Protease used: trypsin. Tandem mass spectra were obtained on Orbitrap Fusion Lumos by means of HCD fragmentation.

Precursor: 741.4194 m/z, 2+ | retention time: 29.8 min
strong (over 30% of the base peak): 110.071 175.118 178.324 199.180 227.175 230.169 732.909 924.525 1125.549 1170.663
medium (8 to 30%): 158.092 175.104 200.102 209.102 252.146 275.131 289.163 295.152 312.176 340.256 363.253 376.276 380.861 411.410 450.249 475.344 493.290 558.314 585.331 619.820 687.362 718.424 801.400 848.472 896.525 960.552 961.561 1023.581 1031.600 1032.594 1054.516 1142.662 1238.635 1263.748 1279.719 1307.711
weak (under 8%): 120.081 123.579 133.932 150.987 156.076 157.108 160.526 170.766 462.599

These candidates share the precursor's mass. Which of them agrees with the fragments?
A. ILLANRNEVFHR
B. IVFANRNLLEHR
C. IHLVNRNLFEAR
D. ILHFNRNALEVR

Option A. b and y ion matches: 11 for A, 4 for B, 2 for C and 3 for D.

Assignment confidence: 0.99
Peak labels:
immonium H 110.071
immonium F 120.081
y_1-H2O+ 157.108
y_1-NH3+ 158.092
y_1+ 175.118
a_2+ 199.180
b_2+ 227.175
y_2-NH3+ 295.152
y_2+ 312.176
b_3+ 340.256
y_4+ 558.314
y_10-NH3++ 619.820
y_5+ 687.362
precursor-NH3++ 732.909
y_6+ 801.400
a_8+ 896.525
b_8+ 924.525
b_9+ 1023.581
y_8-NH3+ 1054.516
y_9-NH3+ 1125.549
a_10+ 1142.662
b_10+ 1170.663
y_10-NH3+ 1238.635
a_11+ 1279.719
b_11+ 1307.711